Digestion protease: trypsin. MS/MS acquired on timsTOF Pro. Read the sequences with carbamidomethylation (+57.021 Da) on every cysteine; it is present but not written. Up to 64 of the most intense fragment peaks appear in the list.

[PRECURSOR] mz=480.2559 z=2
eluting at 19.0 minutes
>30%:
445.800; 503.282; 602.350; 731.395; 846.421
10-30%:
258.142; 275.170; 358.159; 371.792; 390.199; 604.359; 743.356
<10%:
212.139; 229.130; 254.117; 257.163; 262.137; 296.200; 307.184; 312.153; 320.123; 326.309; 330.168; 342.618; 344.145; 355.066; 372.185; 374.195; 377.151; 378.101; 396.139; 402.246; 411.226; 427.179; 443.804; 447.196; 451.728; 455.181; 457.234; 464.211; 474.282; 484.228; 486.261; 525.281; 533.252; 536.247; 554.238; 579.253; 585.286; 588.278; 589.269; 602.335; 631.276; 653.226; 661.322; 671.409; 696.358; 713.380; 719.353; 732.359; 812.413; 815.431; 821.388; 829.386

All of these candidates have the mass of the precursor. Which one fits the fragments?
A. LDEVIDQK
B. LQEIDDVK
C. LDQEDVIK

Select A (LDEVIDQK). Series b and y, matched ions: 8 for A, 1 for B and 2 for C.

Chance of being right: 99%
Ions assigned: 275.170 = y2 +QK | 390.199 = y3 +D | 503.282 = y4 +I | 602.350 = y5 +V | 731.395 = y6 +E | 846.421 = y7 +D | 358.159 = b3 +LDE | 457.234 = b4 +V | 257.163 = y2-H2O | 258.142 = y2-NH3 | 372.185 = y3-H2O | 486.261 = y4-NH3 | 713.380 = y6-H2O | 330.168 = a3 | 344.145 = internal-DEV